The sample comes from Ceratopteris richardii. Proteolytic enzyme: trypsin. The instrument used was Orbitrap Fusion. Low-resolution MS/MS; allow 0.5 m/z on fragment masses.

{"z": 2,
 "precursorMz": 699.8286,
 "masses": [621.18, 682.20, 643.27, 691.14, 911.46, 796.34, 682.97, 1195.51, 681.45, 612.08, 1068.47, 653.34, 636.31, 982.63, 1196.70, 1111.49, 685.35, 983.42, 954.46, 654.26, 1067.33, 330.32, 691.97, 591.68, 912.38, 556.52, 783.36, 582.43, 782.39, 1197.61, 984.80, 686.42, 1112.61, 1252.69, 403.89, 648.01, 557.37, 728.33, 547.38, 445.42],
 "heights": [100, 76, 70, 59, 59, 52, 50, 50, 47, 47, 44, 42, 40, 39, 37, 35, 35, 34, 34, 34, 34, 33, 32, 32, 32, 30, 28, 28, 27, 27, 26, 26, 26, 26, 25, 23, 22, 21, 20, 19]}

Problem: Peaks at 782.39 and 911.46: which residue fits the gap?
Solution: Between the peaks lies a gap of 129.07, matching glutamate (E), for which the residue mass is 129.04.

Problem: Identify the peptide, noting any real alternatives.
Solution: SAEEAEEAHLQGK
Reliability: high, 99%
Other candidates: none

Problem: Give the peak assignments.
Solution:
445.42: y(4)+
582.43: y(5)+
653.34: y(6)+
782.39: y(7)+
911.46: y(8)+
982.63: y(9)+
1111.49: y(10)+
556.52: y(10)++
954.46: b(9)+
1067.33: b(10)+
1195.51: b(11)+
1252.69: b(12)+
547.38: y(10)-H2O++
728.33: b(7)-H2O+
691.14: parent-H2O++
912.38: y(8)+ iso1
1112.61: y(10)+ iso1
1196.70: b(11)+ iso1

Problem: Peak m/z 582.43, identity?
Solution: The signal at m/z 582.43 is annotated y(5)+: the last 5 residues (HLQGK), charge 1+.

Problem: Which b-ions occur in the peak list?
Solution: b9, b10, b11 and b12.